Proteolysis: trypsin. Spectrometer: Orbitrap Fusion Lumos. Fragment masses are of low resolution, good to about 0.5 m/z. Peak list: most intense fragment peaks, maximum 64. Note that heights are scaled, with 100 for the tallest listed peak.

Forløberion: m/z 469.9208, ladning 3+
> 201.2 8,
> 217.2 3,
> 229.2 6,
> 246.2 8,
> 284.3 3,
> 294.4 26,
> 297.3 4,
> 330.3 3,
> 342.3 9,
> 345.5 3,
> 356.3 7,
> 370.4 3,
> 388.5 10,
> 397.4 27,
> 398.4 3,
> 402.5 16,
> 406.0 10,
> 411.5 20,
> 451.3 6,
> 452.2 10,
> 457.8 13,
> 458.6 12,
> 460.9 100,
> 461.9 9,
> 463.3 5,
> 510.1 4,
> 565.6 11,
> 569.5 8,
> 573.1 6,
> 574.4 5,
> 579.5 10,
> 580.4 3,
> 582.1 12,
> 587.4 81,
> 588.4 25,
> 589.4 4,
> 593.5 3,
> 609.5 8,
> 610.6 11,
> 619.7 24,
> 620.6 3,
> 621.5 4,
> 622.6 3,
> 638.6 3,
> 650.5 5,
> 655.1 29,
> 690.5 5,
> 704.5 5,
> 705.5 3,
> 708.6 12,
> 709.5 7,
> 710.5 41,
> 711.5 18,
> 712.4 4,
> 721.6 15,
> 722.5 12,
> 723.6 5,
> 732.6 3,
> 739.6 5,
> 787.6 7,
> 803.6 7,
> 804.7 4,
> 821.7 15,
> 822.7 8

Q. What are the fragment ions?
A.
- y2, 246.2
- y5, 587.4
- y5++, 294.4
- y7, 787.6
- y11++, 619.7
- y12++, 655.1
- b6, 621.5
- b7, 708.6
- b8, 821.7
- b8++, 411.5
- b11++, 582.1
- y11-H2O++, 610.6
- b8-H2O++, 402.5
- y5 iso1, 588.4
- b7 iso1, 709.5
- b8 iso1, 822.7

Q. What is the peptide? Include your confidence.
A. VAEHLASLPEDVK, probability 0.95

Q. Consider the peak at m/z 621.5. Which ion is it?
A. m/z 621.5 is b6: the first 6 residues (VAEHLA), charge 1+.